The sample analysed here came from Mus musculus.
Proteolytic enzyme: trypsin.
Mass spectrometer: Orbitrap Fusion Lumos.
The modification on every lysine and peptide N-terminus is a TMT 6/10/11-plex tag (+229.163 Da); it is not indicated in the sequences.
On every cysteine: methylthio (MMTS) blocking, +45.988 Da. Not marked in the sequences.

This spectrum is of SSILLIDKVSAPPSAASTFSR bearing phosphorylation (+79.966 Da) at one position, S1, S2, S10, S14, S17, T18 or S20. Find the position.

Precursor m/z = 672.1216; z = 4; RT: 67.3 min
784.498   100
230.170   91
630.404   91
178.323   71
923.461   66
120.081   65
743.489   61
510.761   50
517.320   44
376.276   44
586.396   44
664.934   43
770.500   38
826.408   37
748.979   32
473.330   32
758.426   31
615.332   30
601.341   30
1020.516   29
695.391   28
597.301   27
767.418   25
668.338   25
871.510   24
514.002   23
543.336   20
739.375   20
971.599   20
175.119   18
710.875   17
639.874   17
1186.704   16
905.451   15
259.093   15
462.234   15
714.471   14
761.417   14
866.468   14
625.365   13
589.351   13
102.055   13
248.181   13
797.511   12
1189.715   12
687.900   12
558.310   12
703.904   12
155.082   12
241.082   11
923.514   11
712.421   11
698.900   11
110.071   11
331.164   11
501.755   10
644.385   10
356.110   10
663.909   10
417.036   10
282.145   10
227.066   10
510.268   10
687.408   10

The location is S10: SSILLIDKVS[+79.9663]APPSAASTFSR. The evidence from y10 2+ at 510.761, y8 at 826.408 and y9 at 923.461 fits S10 and not S14. Supporting ion data: y10 2+ at 510.761, y8 at 826.408 and y9 at 923.461. Fit: S10, not S17. Judged by b3 at 517.320, b4 at 630.404 and b5 at 743.489, the fit is to S10 and not to S2.

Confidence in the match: confident
Interpreted peaks:
175.12: y1
510.27: y4
597.30: y5
668.34: y6
739.38: y7
826.41: y8
923.46: y9
462.23: y9 2+
1020.52: y10
510.76: y10 2+
761.42: y19 3+
517.32: b3
630.40: b4
743.49: b5
971.60: b7
664.93: b8 2+
714.47: b9 2+
905.45: y9-H2O
501.76: y10-H2O 2+
866.47: y15-H3PO4 2+
748.98: b10-H3PO4 2+
784.50: b11-H3PO4 2+
282.15: int PPS
331.16: int AAST
120.08: Imm-F
230.17: whole tag